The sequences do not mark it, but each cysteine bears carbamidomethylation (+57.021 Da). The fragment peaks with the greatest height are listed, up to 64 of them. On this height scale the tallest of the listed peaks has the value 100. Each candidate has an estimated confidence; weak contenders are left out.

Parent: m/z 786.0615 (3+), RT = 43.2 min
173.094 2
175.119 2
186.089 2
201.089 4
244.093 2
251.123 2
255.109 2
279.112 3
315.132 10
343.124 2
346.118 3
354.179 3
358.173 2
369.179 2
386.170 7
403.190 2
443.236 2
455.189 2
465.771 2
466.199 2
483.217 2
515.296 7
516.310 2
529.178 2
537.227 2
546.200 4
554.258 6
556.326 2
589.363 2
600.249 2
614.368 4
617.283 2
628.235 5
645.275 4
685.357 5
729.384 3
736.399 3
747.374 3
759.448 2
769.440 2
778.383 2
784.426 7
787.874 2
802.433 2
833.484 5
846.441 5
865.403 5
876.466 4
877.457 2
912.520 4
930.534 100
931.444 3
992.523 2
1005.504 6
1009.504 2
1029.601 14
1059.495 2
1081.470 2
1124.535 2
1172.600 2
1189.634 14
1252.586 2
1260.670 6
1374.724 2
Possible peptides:
* K(me)TQPYDVYDQVEFDVPVGSR: unlikely, 30%
* KTQPYD(me)VYDQVEFDVPVGSR: unlikely, 5%
Same sequence; the site is what is uncertain.
Measured neutral mass: 2355.163 Da
Identified fragments (top candidate):
mz,ion
175.119,y1 +R
515.296,y5
614.368,y6 +V
729.384,y7 +D
876.466,y8 +F
1005.504,y9 +E
747.374,b6
846.441,b7 +V
1009.504,b8 +Y
1124.535,b9 +D
1252.586,b10 +Q
554.258,b9-NH3++

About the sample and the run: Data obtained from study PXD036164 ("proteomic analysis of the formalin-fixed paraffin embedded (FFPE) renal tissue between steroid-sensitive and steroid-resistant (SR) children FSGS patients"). Sampled organism(s): Homo sapiens. Sample details: material: kidney biopsy, formalin-fixed paraffin-embedded; clinical group: focal segmental glomerulosclerosis (children). The peptides come from proteins digested with trypsin. These are HCD spectra acquired on Q Exactive HF.